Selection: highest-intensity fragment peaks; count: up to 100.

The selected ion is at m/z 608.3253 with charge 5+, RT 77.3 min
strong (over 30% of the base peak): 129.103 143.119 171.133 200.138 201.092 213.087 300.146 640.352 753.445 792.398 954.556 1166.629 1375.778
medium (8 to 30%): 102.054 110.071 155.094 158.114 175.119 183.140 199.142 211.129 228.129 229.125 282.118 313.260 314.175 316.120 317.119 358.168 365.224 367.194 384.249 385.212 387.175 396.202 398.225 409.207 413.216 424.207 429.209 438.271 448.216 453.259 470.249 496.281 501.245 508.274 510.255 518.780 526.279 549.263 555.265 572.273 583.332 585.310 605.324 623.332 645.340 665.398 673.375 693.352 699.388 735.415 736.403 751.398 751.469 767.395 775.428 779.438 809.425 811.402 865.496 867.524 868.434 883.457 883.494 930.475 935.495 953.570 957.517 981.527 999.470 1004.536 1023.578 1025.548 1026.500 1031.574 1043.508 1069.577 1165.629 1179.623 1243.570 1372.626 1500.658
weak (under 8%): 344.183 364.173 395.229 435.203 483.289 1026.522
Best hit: VVAELINLTDVKELKEAENHFEAQAAR
Confidence in the match: fairly confident, 90%
Modifications: none; Molecular formula: C133H217N37O44; Error: +0.7 ppm; Bond coverage: 8 of 26; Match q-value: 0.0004; Taxon: Corynebacterium glutamicum; Observed mass: 3036.590 Da; Stretches of unproven order: A3-T9, D10-K15, A17-E18, N19-H20, E22-A26
Labelled peaks: 175.119 y1 +R | 645.340 y6 | 792.398 y7 +F | 1043.508 y9 +NH | 1243.570 y11 +AE | 1372.626 y12 +E | 199.142 b2 +VV | 953.570 b9 | 102.054 imm(E) | 110.071 imm(H)
Probably co-isolated: VAALDAEIAKAPLPDSILGIGHTR/4 at m/z 607.84, with 470.249 y4 | 583.332 y5 | 640.352 y6 | 1165.629 y11 | 1375.778 y13

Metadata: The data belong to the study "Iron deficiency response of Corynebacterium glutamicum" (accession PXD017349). Organism(s): Corynebacterium glutamicum ATCC 13032. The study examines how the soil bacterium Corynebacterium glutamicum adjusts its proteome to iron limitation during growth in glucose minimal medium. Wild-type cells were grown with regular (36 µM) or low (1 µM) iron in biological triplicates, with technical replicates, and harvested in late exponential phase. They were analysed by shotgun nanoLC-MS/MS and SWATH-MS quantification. Sample conditions: strain: ATCC 13032; genotype: wild type; material: cells; medium: glucose minimal medium; time: late exponential phase; treatment: regular iron; dose: 36 µM iron. The proteins were cleaved with trypsin. Mass spectrometer used: TripleTOF 6600.